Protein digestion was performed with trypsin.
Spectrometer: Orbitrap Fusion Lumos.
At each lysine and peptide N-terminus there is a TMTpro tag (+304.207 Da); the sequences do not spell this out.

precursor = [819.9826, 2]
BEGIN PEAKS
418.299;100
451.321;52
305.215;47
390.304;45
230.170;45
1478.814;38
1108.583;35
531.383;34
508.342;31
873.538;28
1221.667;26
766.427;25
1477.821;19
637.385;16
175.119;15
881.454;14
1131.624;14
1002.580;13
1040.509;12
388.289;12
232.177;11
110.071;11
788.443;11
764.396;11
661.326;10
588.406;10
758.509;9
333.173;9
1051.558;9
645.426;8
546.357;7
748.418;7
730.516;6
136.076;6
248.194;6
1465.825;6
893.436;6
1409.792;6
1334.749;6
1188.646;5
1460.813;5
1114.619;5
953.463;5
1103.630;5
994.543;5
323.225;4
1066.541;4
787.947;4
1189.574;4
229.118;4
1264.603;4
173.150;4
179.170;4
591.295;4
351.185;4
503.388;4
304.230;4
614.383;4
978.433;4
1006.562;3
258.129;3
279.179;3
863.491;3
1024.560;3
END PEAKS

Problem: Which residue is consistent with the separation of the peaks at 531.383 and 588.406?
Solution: A gap of 57.023 fits glycine (G), residue mass 57.021.

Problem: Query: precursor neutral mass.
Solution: A neutral mass of 1637.951 Da follows from (m/z − 1.00728) × 2.

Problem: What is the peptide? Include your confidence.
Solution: IIGGLDEEGK, probability 99%

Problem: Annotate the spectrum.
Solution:
* 229.118 = internal-LD
* 305.215 = tag ion
* 390.304 = a1
* 418.299 = b1
* 451.321 = y1
* 503.388 = a2
* 508.342 = y2
* 531.383 = b2
* 588.406 = b3
* 637.385 = y3
* 645.426 = b4
* 730.516 = a5
* 748.418 = y4-H2O
* 758.509 = b5
* 766.427 = y4
* 873.538 = b6
* 881.454 = y5
* 994.543 = y6
* 1002.580 = b7
* 1051.558 = y7
* 1103.630 = a8
* 1108.583 = y8
* 1131.624 = b8
* 1188.646 = b9
* 1221.667 = y9

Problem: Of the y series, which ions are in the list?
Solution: y1, y2, y3, y4, y5, y6, y7, y8 and y9.

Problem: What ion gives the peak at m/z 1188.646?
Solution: What appears at m/z 1188.646 is b9, namely the first 9 residues (IIGGLDEEG), charge 1+.